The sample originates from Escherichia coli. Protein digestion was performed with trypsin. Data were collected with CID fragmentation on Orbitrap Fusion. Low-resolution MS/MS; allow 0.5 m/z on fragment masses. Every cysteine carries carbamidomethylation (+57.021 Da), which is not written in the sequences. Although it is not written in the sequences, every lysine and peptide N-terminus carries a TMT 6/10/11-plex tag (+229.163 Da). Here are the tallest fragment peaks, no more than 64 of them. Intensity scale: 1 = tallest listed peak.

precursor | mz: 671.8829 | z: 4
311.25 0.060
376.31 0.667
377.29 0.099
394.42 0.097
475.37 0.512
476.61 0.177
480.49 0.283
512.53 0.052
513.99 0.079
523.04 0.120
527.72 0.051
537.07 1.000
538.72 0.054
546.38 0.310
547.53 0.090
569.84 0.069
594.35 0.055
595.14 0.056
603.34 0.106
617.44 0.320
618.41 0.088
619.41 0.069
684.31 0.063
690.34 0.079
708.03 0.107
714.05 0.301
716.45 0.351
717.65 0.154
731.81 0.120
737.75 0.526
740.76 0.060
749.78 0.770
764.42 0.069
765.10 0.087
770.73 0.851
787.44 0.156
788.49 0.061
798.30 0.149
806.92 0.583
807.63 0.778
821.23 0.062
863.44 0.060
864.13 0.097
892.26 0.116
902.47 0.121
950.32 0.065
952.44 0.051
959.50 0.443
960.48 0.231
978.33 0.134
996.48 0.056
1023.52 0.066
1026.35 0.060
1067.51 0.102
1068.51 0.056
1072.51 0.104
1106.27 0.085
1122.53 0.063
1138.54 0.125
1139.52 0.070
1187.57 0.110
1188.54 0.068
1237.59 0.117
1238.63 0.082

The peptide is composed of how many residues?
The peptide is 21 residues long.

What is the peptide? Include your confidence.
EMLIADGIDPNELLNSLAAVK
Estimated confidence: 0.99

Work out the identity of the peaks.
376.31 y1
475.37 y2
546.38 y3
617.44 y4
523.04 y8++
749.78 y12++
806.92 y13++
863.44 y14++
892.26 y15++
603.34 b3
716.45 b4
787.44 b5
394.42 b5++
902.47 b6
959.50 b7
480.49 b7++
1072.51 b8
1187.57 b9
764.42 b12++
978.33 b16++
377.29 y1 13C
547.53 y3 13C
618.41 y4 13C
717.65 b4 13C
788.49 b5 13C
960.48 b7 13C
1188.54 b9 13C